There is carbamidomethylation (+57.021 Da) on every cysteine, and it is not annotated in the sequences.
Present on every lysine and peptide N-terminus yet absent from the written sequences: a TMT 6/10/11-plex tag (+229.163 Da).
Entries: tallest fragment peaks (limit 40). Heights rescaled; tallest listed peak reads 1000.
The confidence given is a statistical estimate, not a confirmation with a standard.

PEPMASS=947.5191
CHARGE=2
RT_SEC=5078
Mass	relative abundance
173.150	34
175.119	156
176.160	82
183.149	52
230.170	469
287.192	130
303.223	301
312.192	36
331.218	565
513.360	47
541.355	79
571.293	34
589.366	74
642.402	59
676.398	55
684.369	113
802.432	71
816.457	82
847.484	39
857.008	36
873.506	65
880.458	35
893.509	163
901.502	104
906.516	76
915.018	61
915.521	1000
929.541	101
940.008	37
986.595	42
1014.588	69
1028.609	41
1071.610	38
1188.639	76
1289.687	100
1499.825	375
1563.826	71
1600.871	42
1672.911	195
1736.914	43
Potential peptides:
- TPLTCVIGM(ox)SSTLLR: very high
Elemental formula: C78[13C]4H145N20[15N]O25S2
Mass error: -1.6 ppm
Cleavages seen: 10 of 14
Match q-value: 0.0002
Protein match: Circadian input-output histidine kinase CikA (cikA, Q9KHI5)
Organism: Synechococcus elongatus
Residues the ladder does not order: P2-L3, S11-L14
Fragment annotation: y1 175.119; y5 589.366; y6 676.398; y8 880.458; y14 1563.826; b1 331.218; b3 541.355; b4 642.402; b5 802.432; b6 901.502; b7 1014.588; b8 1071.610; y8-CH4SO 816.457; y9-CH4SO 929.541; y10-CH4SO 1028.609; y11-CH4SO 1188.639; y12-CH4SO 1289.687; y14-CH4SO 1499.825; a1 303.223; a3 513.360; a6 873.506; a7 986.595; prec-CH4SO²⁺ 915.521; int(PLT) 312.192; int(PLTCV) 571.293; int(PLTCVI) 684.369; intact tag 230.170

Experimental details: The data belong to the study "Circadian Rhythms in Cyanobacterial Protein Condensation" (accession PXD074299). organism=Synechococcus elongatus PCC 7942 = FACHB-805. The sample: strain: PCC 7942; time: dusk; extract: insoluble pellet fraction. The proteins underwent trypsin digestion. Instrument = Orbitrap Fusion Lumos; fragmentation = HCD.